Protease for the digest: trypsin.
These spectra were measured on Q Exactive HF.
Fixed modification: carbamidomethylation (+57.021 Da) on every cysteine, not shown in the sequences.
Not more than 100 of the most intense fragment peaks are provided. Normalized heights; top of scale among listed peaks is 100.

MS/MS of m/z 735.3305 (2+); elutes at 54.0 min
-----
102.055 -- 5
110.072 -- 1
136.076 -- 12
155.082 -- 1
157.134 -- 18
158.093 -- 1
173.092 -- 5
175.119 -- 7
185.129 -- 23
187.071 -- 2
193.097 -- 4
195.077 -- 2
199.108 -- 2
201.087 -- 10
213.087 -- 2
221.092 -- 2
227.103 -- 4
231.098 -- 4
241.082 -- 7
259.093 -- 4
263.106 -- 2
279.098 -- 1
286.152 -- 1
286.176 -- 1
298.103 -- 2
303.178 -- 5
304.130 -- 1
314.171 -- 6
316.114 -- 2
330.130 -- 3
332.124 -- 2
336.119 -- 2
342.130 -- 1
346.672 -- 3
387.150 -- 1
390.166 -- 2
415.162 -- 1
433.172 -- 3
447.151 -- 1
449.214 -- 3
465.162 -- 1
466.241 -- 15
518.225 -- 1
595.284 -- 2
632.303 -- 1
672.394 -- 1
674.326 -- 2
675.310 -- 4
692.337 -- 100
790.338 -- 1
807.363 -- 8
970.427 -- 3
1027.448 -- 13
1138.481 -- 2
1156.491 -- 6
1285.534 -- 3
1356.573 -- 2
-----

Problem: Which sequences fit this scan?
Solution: IAEEGYDPEYGAR, very strong, 99%

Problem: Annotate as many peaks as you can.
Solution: 692.337 y6, 185.129 b2, 157.134 a2, 466.241 y4, 1027.448 y9, 136.076 Y immonium, 201.087 int AE, 807.363 y7, 175.119 y1, 241.082 int EE-H2O, 1156.491 y10, 314.171 b3, 173.092 int AE-CO, 102.055 E immonium, 303.178 y3, 227.103 int PE, 259.093 int EE, 675.310 y6-NH3, 231.098 int EE-CO, 193.097 int GY-CO, 1285.534 y11, 330.130 int AEE, 449.214 y4-NH3, 970.427 y8, 433.172 int GYDP, 346.672 y6^2, 390.166 int PEY, 1356.573 y12, 316.114 int EEG, 221.092 int GY, 298.103 int EEG-H2O, 336.119 int GYD, 213.087 int DP, 595.284 y5, 1138.481 y10-H2O, 674.326 y6-H2O, 199.108 int PE-CO, 187.071 int EG, 342.130 int DPE, 518.225 int PEYGA, 790.338 y7-NH3, 158.093 y1-NH3, 279.098 int YD, 387.150 int AEEG, 465.162 int EGYD, 286.176 a3, 286.152 y3-NH3

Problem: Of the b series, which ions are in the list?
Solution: b2 and b3.

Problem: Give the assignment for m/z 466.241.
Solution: Assignment for m/z 466.241: y4, i.e. the last 4 residues (YGAR), charge 1+.